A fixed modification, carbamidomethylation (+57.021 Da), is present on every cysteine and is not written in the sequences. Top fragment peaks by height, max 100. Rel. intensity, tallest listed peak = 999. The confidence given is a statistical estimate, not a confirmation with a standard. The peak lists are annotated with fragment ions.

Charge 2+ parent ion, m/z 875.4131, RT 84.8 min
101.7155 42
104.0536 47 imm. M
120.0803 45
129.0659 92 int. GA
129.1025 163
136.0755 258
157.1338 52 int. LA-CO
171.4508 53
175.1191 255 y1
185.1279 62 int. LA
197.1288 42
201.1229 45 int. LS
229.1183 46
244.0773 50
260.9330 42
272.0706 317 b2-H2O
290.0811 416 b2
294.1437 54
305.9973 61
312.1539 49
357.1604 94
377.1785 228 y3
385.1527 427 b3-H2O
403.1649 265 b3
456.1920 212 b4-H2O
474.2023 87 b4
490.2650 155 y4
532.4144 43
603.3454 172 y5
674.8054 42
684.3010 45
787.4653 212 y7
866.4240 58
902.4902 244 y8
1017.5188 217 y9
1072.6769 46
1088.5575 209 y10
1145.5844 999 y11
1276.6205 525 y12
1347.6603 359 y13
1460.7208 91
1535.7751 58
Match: ECLAMGADDAILLSDR, secure, 99%
Modifications: only the fixed ones
Elemental formula: C71H120N20O27S2
Theoretical neutral mass: 1748.8073 Da
Mass error: +2.5 ppm
Explained intensity: 80%
Bond coverage: 12 of 15
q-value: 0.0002
Protein: Electron transfer flavoprotein small subunit (etfB1, Q188I4)
Order not shown by the fragments: E1-C2, A10-I11, S14-D15

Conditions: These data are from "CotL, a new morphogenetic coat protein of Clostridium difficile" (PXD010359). The sample derives from Clostridioides difficile 630. Sample details: strain: 630; material: spores; extract: total spore proteins, urea 8 M. Digested with trypsin. MS instrument: Q Exactive HF | fragmentation: HCD.